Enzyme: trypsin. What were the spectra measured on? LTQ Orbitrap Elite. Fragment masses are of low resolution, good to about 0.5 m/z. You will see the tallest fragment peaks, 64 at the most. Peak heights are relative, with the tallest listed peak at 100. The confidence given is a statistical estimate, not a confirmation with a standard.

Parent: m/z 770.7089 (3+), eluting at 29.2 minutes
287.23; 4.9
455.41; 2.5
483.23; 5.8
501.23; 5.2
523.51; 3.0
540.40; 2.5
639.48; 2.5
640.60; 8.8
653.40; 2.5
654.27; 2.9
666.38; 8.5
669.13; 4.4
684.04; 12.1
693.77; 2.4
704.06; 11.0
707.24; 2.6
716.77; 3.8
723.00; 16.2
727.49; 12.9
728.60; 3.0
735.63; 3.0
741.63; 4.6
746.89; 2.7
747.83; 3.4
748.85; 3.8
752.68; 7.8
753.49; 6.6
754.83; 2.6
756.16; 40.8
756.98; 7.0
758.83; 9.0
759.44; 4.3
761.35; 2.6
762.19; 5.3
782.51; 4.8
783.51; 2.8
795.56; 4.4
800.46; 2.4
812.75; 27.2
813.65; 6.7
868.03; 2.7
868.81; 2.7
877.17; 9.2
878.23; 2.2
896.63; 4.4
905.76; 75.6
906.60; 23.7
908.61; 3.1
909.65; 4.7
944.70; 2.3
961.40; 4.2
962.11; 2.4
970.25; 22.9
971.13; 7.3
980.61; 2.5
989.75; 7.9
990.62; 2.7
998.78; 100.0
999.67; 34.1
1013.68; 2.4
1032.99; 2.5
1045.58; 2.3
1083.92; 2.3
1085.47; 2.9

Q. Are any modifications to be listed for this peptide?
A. No modifications to list.

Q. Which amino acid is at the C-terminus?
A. Residue: arginine (R).

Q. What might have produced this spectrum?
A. SGGLGEGELGSSPHHLSLEQYR
P(correct): 0.99

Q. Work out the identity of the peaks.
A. y7 at 908.61 | y8 at 1045.58 | y10++ at 640.60 | y11++ at 684.04 | y12++ at 727.49 | y13++ at 756.16 | y14++ at 812.75 | y15++ at 877.17 | y16++ at 905.76 | y17++ at 970.25 | y18++ at 998.78 | y18+++ at 666.38 | y19+++ at 704.06 | y20+++ at 723.00 | b6 at 501.23 | b9 at 800.46 | b16++ at 758.83 | b6-H2O at 483.23